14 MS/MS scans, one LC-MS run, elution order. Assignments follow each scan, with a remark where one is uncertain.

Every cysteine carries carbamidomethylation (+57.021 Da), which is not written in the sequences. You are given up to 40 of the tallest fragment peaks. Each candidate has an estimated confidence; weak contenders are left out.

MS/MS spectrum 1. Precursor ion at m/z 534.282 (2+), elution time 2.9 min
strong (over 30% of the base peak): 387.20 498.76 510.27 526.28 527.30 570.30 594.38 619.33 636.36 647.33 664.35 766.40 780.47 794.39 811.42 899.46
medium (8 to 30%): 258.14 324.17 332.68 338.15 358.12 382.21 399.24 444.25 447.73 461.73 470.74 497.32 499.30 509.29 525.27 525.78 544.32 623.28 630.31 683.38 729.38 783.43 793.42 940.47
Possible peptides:
1) APSELSAHQK | 75%
2) anything else | 25%
Fragment ions: 258.14 [y2-NH3], 498.76 [y9²⁺], 525.27 [parent-H2O²⁺], 570.30 [y5], 683.38 [y6], 899.46 [y8]

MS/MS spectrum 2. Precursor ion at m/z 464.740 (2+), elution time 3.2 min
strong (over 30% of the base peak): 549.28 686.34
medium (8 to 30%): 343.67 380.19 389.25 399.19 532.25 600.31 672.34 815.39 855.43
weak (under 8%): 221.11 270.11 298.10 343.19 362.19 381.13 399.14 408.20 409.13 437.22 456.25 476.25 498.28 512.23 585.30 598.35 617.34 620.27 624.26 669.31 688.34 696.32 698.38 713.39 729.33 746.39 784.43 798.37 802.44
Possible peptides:
1) LEHCTLR | 85%
2) anything else | 15%
Fragment ions: 298.10 [internal HC], 343.67 [y5²⁺], 380.19 [b3], 381.13 [internal HCT-H2O], 389.25 [y3], 399.14 [internal HCT], 399.19 [y6-H2O²⁺], 408.20 [y6²⁺], 512.23 [internal HCTL], 532.25 [y4-NH3], 549.28 [y4], 669.31 [y5-NH3], 686.34 [y5], 815.39 [y6]

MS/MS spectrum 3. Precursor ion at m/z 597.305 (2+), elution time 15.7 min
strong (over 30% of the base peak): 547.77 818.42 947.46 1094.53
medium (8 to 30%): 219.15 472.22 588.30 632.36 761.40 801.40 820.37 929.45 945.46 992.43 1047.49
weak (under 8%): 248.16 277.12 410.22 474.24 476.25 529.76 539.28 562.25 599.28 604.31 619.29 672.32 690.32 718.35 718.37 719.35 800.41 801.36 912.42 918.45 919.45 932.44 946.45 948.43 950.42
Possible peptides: no reliable match

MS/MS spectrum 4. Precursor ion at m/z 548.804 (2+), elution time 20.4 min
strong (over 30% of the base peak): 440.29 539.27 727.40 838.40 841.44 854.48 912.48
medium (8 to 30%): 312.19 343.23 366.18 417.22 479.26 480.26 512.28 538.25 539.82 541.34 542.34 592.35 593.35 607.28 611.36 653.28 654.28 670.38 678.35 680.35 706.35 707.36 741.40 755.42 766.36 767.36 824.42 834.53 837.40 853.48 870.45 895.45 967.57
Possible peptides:
1) ALANGETPPVK | 99%
Fragment ions: 343.23 [y3], 440.29 [y4], 541.34 [y5], 670.38 [y6], 727.40 [y7], 824.42 [y8-NH3], 841.44 [y8], 895.45 [y9-NH3], 912.48 [y9]

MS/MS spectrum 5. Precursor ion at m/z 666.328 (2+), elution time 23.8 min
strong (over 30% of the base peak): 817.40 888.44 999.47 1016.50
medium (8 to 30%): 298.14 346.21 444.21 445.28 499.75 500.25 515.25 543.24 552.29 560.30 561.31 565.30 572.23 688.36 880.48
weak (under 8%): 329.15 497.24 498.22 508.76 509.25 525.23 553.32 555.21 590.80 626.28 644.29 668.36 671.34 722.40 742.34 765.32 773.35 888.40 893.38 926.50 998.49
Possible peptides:
1) [+42.0106]-TATQAEIEEAAR | 85%
2) anything else | 15%
Fragment ions: 298.14 [b3-H2O], 329.15 [internal QAE], 444.21 [b4], 497.24 [b5-H2O], 498.22 [b5-NH3], 499.75 [y9-H2O²⁺], 500.25 [y9-H2O²⁺ isotope], 508.76 [y9²⁺], 515.25 [b5], 626.28 [b6-H2O], 644.29 [b6], 671.34 [y6-NH3], 688.36 [y6], 817.40 [y7], 888.44 [y8], 998.49 [y9-H2O], 999.47 [y9-NH3], 1016.50 [y9]

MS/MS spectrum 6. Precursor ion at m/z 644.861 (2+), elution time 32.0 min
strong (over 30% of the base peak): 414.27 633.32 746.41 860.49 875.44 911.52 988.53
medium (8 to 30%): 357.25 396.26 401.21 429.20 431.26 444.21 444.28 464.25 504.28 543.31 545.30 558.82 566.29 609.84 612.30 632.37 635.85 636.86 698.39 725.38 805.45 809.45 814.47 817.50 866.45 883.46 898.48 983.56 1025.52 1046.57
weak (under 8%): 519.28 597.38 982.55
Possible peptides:
1) ATKLEIESIER | 99%
Fragment ions: 396.26 [b4-H2O], 414.27 [b4], 504.28 [y4], 543.31 [b5], 558.82 [y9²⁺], 633.32 [y5], 635.85 [parent-H2O²⁺], 746.41 [y6], 875.44 [y7], 988.53 [y8]

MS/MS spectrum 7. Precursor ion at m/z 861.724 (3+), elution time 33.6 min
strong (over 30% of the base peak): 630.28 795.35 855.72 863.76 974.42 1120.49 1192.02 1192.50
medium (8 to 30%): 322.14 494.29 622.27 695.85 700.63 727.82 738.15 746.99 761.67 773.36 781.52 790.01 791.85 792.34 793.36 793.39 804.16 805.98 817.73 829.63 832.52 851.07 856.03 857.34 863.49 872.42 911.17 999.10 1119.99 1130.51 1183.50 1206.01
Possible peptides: no reliable match

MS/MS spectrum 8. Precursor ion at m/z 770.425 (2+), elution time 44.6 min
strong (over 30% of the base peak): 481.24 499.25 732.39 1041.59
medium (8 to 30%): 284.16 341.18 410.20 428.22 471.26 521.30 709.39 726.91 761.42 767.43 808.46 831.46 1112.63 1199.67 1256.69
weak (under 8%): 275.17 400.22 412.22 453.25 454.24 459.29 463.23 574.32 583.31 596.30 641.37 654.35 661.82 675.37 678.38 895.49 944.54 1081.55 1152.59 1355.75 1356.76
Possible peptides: unidentified

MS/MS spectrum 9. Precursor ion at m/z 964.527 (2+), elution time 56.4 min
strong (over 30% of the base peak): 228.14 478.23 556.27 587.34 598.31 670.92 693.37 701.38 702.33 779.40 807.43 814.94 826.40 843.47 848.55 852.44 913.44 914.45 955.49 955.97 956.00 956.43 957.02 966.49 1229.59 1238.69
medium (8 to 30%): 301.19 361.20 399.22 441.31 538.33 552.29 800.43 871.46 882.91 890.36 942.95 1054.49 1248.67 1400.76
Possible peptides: unassigned

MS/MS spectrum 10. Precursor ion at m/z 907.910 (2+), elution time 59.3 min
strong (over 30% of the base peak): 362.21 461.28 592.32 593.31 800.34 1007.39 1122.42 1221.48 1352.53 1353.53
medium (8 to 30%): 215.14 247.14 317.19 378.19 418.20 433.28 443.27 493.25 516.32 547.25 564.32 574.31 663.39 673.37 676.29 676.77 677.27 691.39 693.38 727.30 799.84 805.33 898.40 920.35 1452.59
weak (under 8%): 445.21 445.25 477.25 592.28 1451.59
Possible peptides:
1) TLFVFVDSDDEENER | 90%
Fragment ions: 215.14 [b2], 362.21 [b3], 418.20 [y3], 433.28 [a4], 443.27 [b4-H2O], 461.28 [b4], 547.25 [y4], 676.29 [y5], 727.30 [y12²⁺]

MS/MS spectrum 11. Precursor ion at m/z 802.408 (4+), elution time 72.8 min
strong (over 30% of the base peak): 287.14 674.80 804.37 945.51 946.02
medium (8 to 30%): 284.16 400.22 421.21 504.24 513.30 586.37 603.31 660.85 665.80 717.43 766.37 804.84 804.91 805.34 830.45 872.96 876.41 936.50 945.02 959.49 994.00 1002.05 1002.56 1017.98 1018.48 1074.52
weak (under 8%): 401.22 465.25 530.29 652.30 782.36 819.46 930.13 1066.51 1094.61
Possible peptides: no peptide assigned

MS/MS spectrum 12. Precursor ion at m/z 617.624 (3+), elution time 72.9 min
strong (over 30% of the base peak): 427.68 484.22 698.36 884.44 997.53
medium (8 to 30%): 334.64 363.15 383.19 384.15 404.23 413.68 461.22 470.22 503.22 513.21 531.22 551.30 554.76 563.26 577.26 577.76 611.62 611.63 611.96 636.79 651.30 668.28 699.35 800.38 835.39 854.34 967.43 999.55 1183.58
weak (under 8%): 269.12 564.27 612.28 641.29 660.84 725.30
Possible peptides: not identified

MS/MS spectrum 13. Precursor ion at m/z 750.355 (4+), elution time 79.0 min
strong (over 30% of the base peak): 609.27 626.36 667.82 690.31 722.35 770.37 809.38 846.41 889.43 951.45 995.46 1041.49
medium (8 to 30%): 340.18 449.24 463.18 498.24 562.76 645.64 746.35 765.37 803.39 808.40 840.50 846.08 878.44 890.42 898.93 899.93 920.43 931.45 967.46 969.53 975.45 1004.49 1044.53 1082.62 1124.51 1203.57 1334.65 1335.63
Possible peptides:
1) FGEENIDIFHSEFVPLEWSICHHR | 75%
2) FGEDNIEIFHSEFVPLEWSICHHR | 15%
Fragment ions, assuming the first: 340.18 [internal PLE], 449.24 [y3], 463.18 [b4], 498.24 [y7²⁺], 562.76 [y8²⁺], 609.27 [y4], 667.82 [y10²⁺], 690.31 [b6], 722.35 [y5], 770.37 [y18³⁺], 809.38 [y6], 846.08 [y20³⁺], 846.41 [y13-H2O²⁺], 890.42 [y14-NH3²⁺], 898.93 [y14²⁺], 967.46 [y15²⁺], 995.46 [y7], 1124.51 [y8], 1334.65 [y10]

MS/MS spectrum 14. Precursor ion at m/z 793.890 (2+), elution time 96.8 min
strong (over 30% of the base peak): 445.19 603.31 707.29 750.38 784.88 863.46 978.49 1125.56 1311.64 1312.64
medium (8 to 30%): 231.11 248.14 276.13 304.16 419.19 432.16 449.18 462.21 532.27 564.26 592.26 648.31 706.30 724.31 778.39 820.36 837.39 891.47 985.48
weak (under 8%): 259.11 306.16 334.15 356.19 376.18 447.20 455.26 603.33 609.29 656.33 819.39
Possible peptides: no reliable match

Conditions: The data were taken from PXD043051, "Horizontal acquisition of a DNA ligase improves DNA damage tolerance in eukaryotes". This sample is of Adineta vaga origin. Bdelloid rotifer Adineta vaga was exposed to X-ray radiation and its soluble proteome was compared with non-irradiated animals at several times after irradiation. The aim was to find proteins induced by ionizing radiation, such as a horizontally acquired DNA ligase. Sample details: material: whole animal soluble protein extract. Protein digestion was performed with trypsin. Run on timsTOF Pro.